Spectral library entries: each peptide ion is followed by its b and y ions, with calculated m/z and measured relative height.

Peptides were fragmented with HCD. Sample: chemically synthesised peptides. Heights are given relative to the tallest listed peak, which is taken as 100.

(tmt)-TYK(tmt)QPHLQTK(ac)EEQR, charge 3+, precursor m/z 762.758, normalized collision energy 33
175.119 31 y1
303.178 91 y2
331.218 9 b1
426.273 19 b3²⁺
432.220 22 y3
490.302 88 b4²⁺
494.281 5 b2
538.829 8 b5²⁺
561.263 9 y4
605.812 9 y9²⁺
607.358 100 b6²⁺
654.339 18 y10²⁺
663.900 43 b7²⁺
727.930 27 b8²⁺
731.368 20 y5
778.453 11 b9²⁺
832.416 22 y6
851.539 6 b3
863.506 5 b10²⁺
928.028 20 b11²⁺
960.474 34 y7
979.598 25 b4
992.549 23 b12²⁺
1056.578 17 b13²⁺
1073.559 29 y8
1210.617 7 y9
1213.709 4 b6
1307.670 22 y10
1435.729 4 y11

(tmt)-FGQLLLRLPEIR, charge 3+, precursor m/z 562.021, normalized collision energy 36
175.119 26 y1
288.203 76 y2
377.239 3 b1
434.260 3 b2
514.298 16 y4
529.340 16 b7²⁺
585.882 8 b8²⁺
627.382 11 y5
634.408 3 b9²⁺
654.411 5 y11²⁺
675.403 21 b4
698.929 100 b10²⁺
755.471 11 b11²⁺
788.487 13 b5
901.571 3 b6

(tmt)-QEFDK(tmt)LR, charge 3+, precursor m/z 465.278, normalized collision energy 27
120.081 5 imm(F)
175.119 30 y1
288.203 3 y2
323.234 100 y3²⁺
358.229 6 b1
380.748 3 y4²⁺
454.282 49 y5²⁺
487.271 27 b2
518.803 5 y6²⁺
553.816 37 b5²⁺
610.358 38 b6²⁺
749.367 25 b4

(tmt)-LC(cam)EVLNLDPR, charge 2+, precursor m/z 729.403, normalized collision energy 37
175.119 14 y1
272.172 100 y2
343.254 5 b1
503.285 3 b2
632.328 13 b3
731.396 11 b4
844.480 6 b5
958.523 5 b6
1071.607 2 b7
1186.634 15 b8

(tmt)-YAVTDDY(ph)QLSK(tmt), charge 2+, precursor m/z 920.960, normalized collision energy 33
376.276 61 y1
393.234 86 b1
463.308 68 y2
464.271 100 b2
563.339 97 b3
576.392 27 y3
664.387 29 b4
704.450 11 y4
779.414 65 b5
894.441 68 b6
947.480 47 y5
1062.507 40 y6
1137.470 7 b7
1177.534 19 y7
1265.529 14 b8
1278.582 43 y8
1377.650 20 y9
1378.613 20 b9
1448.687 24 y10
1465.645 4 b10

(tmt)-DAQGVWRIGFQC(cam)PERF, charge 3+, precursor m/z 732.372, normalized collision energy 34
166.086 18 y1
322.187 41 y2
345.197 65 b1
416.234 18 b2
521.785 47 b7²⁺
544.293 18 b3
548.283 29 y4
601.314 41 b4
606.838 12 b9²⁺
680.372 24 b10²⁺
700.383 88 b5
708.313 18 y5
744.401 53 b11²⁺
824.417 71 b12²⁺
826.412 18 y13²⁺
836.372 24 y6
886.462 12 b6
925.960 100 y15²⁺
937.464 59 b14²⁺
1040.462 41 y8
1153.546 41 y9

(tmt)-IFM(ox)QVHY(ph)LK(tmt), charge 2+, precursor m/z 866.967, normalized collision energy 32
343.254 100 b1
376.276 78 y1
489.360 47 y2
490.323 63 b2
622.309 6 y7²⁺
622.790 7 b7²⁺
637.358 15 b3
695.843 22 y8²⁺
732.389 46 y3
765.417 29 b4
864.485 34 b5
869.448 86 y4
968.517 34 y5
1001.544 18 b6
1096.575 6 y6
1243.611 10 y7
1244.574 13 b7
1357.658 7 b8
1390.679 10 y8

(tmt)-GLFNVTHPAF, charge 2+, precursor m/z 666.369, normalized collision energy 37
166.086 5 y1
237.123 12 y2
287.192 4 b1
334.176 33 y3
400.276 16 b2
471.235 2 y4
499.785 9 b7²⁺
547.344 19 b3
583.830 6 b9²⁺
661.387 84 b4
760.456 64 b5
861.503 100 b6
998.562 14 b7

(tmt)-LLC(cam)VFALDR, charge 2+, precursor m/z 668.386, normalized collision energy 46
175.119 100 y1
290.146 8 y2
343.254 48 b1
403.230 5 y3
456.338 37 b2
474.267 7 y4
616.369 61 b3
621.336 7 y5
715.437 28 b4
720.404 5 y6
862.506 10 b5
880.435 5 y7
933.543 2 b6
993.519 5 y8

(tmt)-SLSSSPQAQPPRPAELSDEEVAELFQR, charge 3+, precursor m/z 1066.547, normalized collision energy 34
175.119 82 y1
303.178 19 y2
317.202 68 b1
430.286 51 b2
450.246 11 y3
517.318 26 b3
563.330 44 y4
604.350 36 b4
691.382 100 b5
692.373 32 y5
733.402 28 b12²⁺
763.410 12 y6
818.397 11 y14²⁺
862.478 36 y7
987.531 35 b8
991.521 31 y8
1039.539 77 b18²⁺
1042.026 30 y18²⁺
1104.061 21 b19²⁺
1115.589 89 b9
1120.563 98 y9
1168.582 38 b20²⁺
1218.116 26 b21²⁺
1253.635 17 b22²⁺
1254.130 54 y22²⁺
1318.156 23 b23²⁺
1322.622 14 y11
1384.678 35 y25²⁺
1435.706 21 y12
1441.220 26 y26²⁺
1512.262 20 b26²⁺
1732.839 53 y15

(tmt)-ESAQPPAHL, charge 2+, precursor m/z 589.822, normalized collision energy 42
269.161 34 y2
340.198 3 y3
359.213 12 b1
437.251 6 y4
446.245 19 b2
517.282 45 b3
534.303 36 y5
645.341 100 b4
742.393 6 b5
839.446 2 b6
910.483 7 b7

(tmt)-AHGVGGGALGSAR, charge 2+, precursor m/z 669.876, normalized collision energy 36
175.119 100 y1
246.156 14 y2
301.207 96 b1
383.214 44 b7²⁺
418.732 46 b8²⁺
438.266 56 b2
475.274 18 b9²⁺
495.288 48 b3
519.776 54 y12²⁺
594.356 34 b4
745.395 66 y9
836.458 20 b8
844.464 22 y10
901.485 96 y11
949.542 17 b9
1038.544 54 y12

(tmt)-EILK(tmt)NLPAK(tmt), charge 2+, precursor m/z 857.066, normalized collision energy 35
359.213 30 b1
376.276 46 y1
447.313 5 y2
471.823 5 b4²⁺
472.297 25 b2
528.845 11 b5²⁺
544.366 100 y3
564.879 7 y6²⁺
585.381 44 b3
621.421 13 y7²⁺
657.450 13 y4
669.431 8 b8²⁺
677.963 28 y8²⁺
771.493 25 y5
942.639 34 b4
1056.682 57 b5
1128.750 18 y6
1169.766 55 b6
1241.835 16 y7
1337.856 10 b8
1354.919 7 y8

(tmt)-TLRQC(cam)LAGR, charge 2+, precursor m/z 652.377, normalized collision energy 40
175.119 100 y1
232.140 15 y2
303.178 12 y3
331.218 33 b1
364.734 13 b4²⁺
416.262 9 y4
444.302 15 b2
444.750 14 b5²⁺
501.292 9 b6²⁺
536.810 14 b7²⁺
565.321 24 b8²⁺
576.292 9 y5
600.403 10 b3
704.351 23 y6
728.462 4 b4
1001.576 3 b6
1072.614 7 b7